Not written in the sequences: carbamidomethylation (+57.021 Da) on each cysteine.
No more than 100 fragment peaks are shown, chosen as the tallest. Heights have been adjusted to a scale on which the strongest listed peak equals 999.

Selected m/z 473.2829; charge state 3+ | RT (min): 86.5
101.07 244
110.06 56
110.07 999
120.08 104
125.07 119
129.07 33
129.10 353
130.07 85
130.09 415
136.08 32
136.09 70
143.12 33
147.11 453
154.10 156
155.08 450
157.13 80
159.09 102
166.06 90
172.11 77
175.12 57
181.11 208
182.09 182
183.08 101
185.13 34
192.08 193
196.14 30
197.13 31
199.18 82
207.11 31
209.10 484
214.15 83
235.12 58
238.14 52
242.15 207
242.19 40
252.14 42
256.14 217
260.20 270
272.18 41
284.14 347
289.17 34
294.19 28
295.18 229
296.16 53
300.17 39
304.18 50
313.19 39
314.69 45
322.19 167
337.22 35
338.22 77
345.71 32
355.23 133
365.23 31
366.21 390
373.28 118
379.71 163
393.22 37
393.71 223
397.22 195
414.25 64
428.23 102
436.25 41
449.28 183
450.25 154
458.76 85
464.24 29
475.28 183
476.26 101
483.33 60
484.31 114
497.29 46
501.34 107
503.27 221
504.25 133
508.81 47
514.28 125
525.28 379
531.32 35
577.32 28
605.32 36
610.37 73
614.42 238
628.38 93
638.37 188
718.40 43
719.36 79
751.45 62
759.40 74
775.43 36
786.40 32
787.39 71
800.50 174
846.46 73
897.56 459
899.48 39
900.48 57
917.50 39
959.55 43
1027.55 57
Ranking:
- QALAHPWLQILK [0.99]
Molecular formula: C68H108N18O15 | Precursor mass error: +1.9 ppm | Intensity explained: 73% | Bond coverage: 8 of 11 | Precursor neutral mass: 1416.827 Da
Fragment assignments: 147.11 is y1 +K | 260.20 is y2 +L | 373.28 is y3 +I | 501.34 is y4 +Q | 614.42 is y5 +L | 800.50 is y6 +W | 897.56 is y7 +P | 449.28 is y7++ | 313.19 is b3 +QAL | 917.50 is b8 | 129.10 is y1-H2O | 130.09 is y1-NH3 | 242.19 is y2-H2O | 483.33 is y4-H2O | 484.31 is y4-NH3 | 182.09 is b2-H2O | 183.08 is b2-NH3 | 295.18 is b3-H2O | 296.16 is b3-NH3 | 366.21 is b4-H2O | 503.27 is b5-H2O | 504.25 is b5-NH3 | 252.14 is b5-H2O++ | 786.40 is b7-H2O | 787.39 is b7-NH3 | 393.71 is b7-H2O++ | 899.48 is b8-H2O | 450.25 is b8-H2O++ | 1027.55 is b9-H2O | 514.28 is b9-H2O++ | 101.07 is a1 | 172.11 is a2 | 157.13 is AL-CO internal | 181.11 is AH-CO internal | 185.13 is AL internal | 209.10 is AH internal | 214.15 is LQ-CO internal | 235.12 is HP internal | 242.15 is LQ internal | 256.14 is PW-CO internal | 272.18 is WL-CO internal | 284.14 is PW internal | 300.17 is WL internal | 322.19 is LAH internal | 355.23 is LQI internal | 393.22 is ALAH internal | 397.22 is PWL internal | 428.23 is WLQ internal | 525.28 is PWLQ internal | 638.37 is PWLQI internal | 751.45 is PWLQIL internal | 110.07 is imm. H | 159.09 is imm. W

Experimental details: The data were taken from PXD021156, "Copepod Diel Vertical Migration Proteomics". Sample details: organism: Pleuromamma xiphias; material: whole body (single copepod); setting: open ocean, subtropical Atlantic, plankton tow. Enzymatic digestion was performed using trypsin. Instrument = Q Exactive; fragmentation = HCD.